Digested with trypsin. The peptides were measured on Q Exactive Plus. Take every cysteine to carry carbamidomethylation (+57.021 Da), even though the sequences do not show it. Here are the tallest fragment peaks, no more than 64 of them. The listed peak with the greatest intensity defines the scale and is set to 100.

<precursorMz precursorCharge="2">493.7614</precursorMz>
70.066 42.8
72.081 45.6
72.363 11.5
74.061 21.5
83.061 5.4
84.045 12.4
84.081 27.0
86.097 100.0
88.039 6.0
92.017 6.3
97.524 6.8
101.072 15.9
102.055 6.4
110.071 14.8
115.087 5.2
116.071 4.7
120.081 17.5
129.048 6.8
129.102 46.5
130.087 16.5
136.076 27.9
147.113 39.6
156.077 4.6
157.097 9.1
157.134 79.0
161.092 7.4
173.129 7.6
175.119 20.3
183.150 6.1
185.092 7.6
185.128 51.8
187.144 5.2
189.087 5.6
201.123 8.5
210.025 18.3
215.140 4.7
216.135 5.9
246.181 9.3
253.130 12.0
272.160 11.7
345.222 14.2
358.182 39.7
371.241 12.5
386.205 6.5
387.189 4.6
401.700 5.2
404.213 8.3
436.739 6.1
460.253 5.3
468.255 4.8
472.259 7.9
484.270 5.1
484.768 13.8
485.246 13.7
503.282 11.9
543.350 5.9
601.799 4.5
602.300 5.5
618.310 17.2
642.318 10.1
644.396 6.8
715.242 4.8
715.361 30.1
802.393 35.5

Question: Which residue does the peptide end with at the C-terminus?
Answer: Lysine (K)

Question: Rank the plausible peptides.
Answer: ALSPDVQEK
Confidence in the match: high

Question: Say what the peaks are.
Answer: 70.066 = imm P | 72.081 = imm V | 84.045 = imm E-18 | 84.081 = imm K-17 | 86.097 = imm L/I | 88.039 = imm D | 101.072 = imm Q | 102.055 = imm E | 129.102 = y1-18 | 130.087 = y1-17 | 147.113 = y1 | 157.097 = internal-SP-28 | 157.134 = a2 | 173.129 = internal-LS-28 | 185.092 = internal-SP | 185.128 = b2 | 201.123 = internal-LS | 272.160 = b3 | 358.182 = y6^2 | 386.205 = y3-18 | 387.189 = y3-17 | 401.700 = y7^2 | 404.213 = y3 | 485.246 = precursor-17^2 | 503.282 = y4 | 618.310 = y5 | 715.361 = y6 | 802.393 = y7

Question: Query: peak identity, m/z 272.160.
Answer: The annotation at m/z 272.160 is b3, which stands for the first 3 residues (ALS), charge 1+.

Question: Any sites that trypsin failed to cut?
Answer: None present.

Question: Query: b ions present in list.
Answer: b2 and b3.